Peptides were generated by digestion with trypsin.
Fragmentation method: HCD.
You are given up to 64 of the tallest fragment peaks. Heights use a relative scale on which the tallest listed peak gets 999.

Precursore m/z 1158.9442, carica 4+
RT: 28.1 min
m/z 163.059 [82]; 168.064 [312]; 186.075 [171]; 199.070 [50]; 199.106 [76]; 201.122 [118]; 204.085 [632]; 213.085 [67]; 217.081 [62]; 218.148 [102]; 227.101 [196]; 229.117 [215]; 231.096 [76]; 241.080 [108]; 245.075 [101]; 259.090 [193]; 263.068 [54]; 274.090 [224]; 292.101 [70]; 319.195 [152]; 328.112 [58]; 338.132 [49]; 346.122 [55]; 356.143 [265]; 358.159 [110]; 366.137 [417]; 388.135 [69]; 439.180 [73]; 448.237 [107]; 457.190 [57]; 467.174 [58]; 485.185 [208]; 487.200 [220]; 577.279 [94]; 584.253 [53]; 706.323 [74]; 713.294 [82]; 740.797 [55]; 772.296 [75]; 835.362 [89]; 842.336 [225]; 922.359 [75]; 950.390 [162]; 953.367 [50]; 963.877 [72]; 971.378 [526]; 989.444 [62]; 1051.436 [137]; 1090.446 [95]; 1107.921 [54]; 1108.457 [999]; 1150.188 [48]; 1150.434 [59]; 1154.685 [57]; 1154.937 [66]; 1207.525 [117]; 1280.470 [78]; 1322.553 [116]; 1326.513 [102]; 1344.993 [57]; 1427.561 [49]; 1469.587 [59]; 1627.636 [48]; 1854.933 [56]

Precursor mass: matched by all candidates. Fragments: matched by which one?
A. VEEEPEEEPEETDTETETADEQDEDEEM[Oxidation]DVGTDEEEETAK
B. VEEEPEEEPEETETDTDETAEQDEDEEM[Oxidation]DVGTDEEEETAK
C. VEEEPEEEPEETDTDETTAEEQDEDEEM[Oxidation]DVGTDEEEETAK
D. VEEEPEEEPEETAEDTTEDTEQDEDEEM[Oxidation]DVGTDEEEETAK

D
Matched b and y ion counts: 22 for A, 22 for B, 22 for C and 25 for D.

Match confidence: firm, 99%
Peak annotations: 199.070: internal DT-H2O | 199.106: internal EP-CO | 201.122: a2 | 213.085: internal ET-H2O | 217.081: internal DT | 218.148: y2 | 227.101: internal EP | 229.117: b2 | 231.096: internal ET | 241.080: internal EE-H2O | 245.075: internal ED | 259.090: internal EE | 263.068: internal M[Oxidation]D | 319.195: y3 | 328.112: internal EDT-H2O | 338.132: internal EEP-H2O | 346.122: internal EDT | 356.143: internal EEP | 358.159: b3 | 388.135: internal EEE | 448.237: y4 | 457.190: internal PEET | 485.185: internal EEEP | 487.200: b4 | 577.279: y5 | 584.253: b5 | 706.323: y6 | 713.294: b6 | 835.362: y7 | 842.336: b7 | 950.390: y8 | 953.367: b8-H2O | 971.378: b8 | 1051.436: y9 | 1090.446: y10-H2O | 1107.921: y19++ | 1108.457: y10 | 1154.685: p-NH3++++ | 1154.937: p-NH3++++ isotope | 1207.525: y11 | 1280.470: y22++ | 1322.553: y12 | 1326.513: b11 | 1344.993: y23++ | 1427.561: b12 | 1469.587: y13 | 1627.636: b14